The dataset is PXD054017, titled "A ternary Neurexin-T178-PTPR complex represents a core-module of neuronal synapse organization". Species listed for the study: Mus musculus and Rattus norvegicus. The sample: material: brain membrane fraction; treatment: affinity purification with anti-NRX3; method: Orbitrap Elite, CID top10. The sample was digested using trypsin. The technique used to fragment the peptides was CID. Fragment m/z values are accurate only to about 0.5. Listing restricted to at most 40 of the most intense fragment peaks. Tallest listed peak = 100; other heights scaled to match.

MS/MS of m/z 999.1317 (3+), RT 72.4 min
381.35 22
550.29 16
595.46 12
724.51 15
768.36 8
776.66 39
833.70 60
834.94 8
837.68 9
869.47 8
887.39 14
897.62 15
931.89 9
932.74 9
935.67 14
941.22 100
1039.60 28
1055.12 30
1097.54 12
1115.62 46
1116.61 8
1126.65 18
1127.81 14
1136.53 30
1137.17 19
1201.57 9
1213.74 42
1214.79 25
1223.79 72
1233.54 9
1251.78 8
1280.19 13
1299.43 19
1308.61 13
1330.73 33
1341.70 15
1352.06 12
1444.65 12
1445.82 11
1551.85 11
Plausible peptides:
  GSEYLC[Propionamide]YDLSQNPIQSSSDEITLSFK (prob. 0.90)
Elemental formula: C130H199N31O48S | Monoisotopic mass: 2994.3804 Da | Precursor mass error: -2.4 ppm | Intensity explained: 91% | Backbone bonds with an ion: 17 of 25 | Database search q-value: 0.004 | Observed mass: 2994.373 Da | Order taken from the database: G1-Y4, D8-L9, P13-I14, S18-D19, E20-I21, F25-K26
Fragment ions: 381.35 [y3], 595.46 [y5], 837.68 [y7], 1039.60 [y9], 1126.65 [y10], 1213.74 [y11], 1341.70 [y12], 1551.85 [y14], 776.66 [y14(2+)], 833.70 [y15(2+)], 897.62 [y16(2+)], 941.22 [y17(2+)], 1055.12 [y19(2+)], 1136.53 [y20(2+)], 1223.79 [y21(2+)], 1280.19 [y22(2+)], 550.29 [b5], 724.51 [b6], 887.39 [b7], 1115.62 [b9], 1330.73 [b11], 1444.65 [b12], 935.67 [b16(2+)], 1251.78 [b22(2+)], 1352.06 [b24(2+)], 768.36 [y14-17(2+)], 869.47 [b7-18], 1097.54 [b9-18], 1299.43 [b23-18(2+)], 1116.61 [b9 iso1], 1127.81 [y10 iso1], 1214.79 [y11 iso1], 1445.82 [b12 iso1]